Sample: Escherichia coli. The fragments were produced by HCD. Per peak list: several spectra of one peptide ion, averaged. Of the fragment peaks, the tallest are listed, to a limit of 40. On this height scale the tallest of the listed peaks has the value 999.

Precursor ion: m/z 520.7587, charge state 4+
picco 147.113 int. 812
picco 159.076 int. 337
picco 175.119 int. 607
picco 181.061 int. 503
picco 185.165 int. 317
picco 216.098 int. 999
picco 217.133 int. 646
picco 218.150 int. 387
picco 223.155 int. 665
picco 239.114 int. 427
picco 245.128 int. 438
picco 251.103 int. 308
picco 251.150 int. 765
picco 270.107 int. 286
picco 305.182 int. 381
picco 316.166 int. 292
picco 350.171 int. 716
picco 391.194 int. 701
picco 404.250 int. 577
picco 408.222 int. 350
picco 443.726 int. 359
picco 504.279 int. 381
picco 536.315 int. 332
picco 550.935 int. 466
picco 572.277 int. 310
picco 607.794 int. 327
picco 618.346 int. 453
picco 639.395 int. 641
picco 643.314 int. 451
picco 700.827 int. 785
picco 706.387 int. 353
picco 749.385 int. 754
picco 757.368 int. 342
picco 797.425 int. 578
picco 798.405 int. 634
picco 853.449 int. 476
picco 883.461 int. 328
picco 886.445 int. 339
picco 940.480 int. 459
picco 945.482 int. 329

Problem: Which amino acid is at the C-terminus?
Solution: K = lysine.

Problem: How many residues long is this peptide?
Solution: The peptide has 20 residues.

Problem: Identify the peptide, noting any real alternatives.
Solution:
  SQLTHIN[+0.9840]AAGEAHMVDVSAK, near certain, 99%

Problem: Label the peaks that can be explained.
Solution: [(147.113, "y_1"), (159.076, "internal SA"), (216.098, "b_2"), (218.150, "y_2"), (223.155, "internal HI-CO"), (239.114, "internal TH"), (251.150, "internal HI"), (305.182, "y_3"), (404.250, "y_4"), (443.726, "y_8++"), (550.935, "y_16+++"), (572.277, "y_11++"), (607.794, "y_12++"), (618.346, "y_6"), (643.314, "y_13++"), (700.827, "y_14++"), (749.385, "y_7"), (757.368, "y_15++"), (886.445, "y_8")]